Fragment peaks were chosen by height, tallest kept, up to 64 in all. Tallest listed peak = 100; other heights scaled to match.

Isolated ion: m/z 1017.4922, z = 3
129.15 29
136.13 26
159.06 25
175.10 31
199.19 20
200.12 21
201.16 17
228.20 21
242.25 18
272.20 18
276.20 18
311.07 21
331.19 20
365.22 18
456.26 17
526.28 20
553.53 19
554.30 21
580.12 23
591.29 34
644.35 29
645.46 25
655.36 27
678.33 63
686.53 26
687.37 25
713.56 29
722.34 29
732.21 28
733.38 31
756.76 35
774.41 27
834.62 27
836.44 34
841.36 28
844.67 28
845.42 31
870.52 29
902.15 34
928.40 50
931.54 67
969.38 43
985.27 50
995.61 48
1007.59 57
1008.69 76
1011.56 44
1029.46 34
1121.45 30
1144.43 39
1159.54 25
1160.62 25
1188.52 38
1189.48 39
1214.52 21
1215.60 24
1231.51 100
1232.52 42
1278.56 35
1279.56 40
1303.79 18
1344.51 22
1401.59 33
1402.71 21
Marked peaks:
136.13	imm(Y)
175.10	y1
200.12	b2
276.20	y2
311.07	b3-17
554.30	y16^3+
591.29	y5
678.33	y6
722.34	a7 or b14-18^2+
732.21	b7-18
841.36	y7
928.40	y8
995.61	y19^2+
1029.46	y9
1144.43	y10
1159.54	b11-17
1214.52	y11-17
1231.51	y11
1232.52	y11 iso1
1344.51	y12
1401.59	y13
1402.71	y13 iso1
Peptide: QAQDGHLPTLDLTASTGISDTSYSGSK[Carbamyl]TR
Estimated confidence: 0.90
Calculated monoisotopic mass: 3049.4589 Da
Mass error: -1.3 ppm
Bond coverage: 14 of 28
Neutral mass: 3049.455 Da
Order not fixed by the main ion series: Q1-A2, Q3-L10, D11-T13, A14-T16, G25-K27

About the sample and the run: The proteins underwent trypsin digestion. For these measurements the instrument was Orbitrap Fusion and fragmentation was done by HCD. The fragment scans are low resolution (about ±0.5 m/z).